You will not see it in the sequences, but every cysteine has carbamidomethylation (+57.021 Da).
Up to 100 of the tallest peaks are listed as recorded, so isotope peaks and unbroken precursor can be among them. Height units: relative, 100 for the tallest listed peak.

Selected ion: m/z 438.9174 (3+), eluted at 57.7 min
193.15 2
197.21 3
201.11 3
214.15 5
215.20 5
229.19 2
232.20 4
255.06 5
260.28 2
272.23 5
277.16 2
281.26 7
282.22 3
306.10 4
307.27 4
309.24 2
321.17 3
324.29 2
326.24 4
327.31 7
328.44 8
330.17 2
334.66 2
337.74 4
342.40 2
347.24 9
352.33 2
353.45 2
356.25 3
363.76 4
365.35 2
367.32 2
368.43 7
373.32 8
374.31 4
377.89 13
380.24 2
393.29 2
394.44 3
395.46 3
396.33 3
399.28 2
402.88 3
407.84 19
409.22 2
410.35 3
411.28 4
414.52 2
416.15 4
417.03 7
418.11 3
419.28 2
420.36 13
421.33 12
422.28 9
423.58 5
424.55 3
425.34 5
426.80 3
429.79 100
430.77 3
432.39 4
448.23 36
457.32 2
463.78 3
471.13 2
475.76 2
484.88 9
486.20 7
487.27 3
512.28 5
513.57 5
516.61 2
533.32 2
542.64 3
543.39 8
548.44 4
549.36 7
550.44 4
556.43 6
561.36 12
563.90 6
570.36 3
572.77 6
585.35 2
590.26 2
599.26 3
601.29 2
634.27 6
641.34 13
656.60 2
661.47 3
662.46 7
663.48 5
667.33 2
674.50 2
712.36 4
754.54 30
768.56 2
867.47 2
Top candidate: GLGKDVALITDGR, very high, 99%
Modified residues: none; Taxon: Staphylococcus aureus; Precursor neutral mass: 1313.730 Da; Stretches of unproven order: L2-K4, D5-V6, G12-R13
Peak assignments:
  448.23 y4
  754.54 b8
  377.89 b8^2
  641.34 b7
  420.36 y12^3
  561.36 y5
  484.88 b10^2
  347.24 y3
  373.32 y7^2
  543.39 y5-H2O
  232.20 y2
  356.25 b4
  570.36 b6
  674.50 y6

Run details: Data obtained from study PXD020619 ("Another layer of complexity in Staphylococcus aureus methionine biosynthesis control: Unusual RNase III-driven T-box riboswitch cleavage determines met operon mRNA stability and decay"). Sampled organism(s): Staphylococcus aureus subsp. aureus str. Newman. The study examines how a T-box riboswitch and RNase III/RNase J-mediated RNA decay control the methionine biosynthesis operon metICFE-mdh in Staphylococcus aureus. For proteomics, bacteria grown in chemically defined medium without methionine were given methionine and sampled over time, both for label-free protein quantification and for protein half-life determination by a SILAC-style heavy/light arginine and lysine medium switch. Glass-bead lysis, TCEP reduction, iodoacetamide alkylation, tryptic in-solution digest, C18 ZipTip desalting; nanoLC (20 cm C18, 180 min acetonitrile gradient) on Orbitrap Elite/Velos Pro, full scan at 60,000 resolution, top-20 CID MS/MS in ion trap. Recorded for this sample: strain: Newman; material: cells; medium: chemically defined medium without methionine; treatment: methionine addition after methionine deprivation; dose: 10 mM methionine; time: 60 min after methionine addition; method: Orbitrap Elite, label-free. Proteins were digested with trypsin. Fragmented using CID. Expect fragment mass errors of up to 0.5 m/z.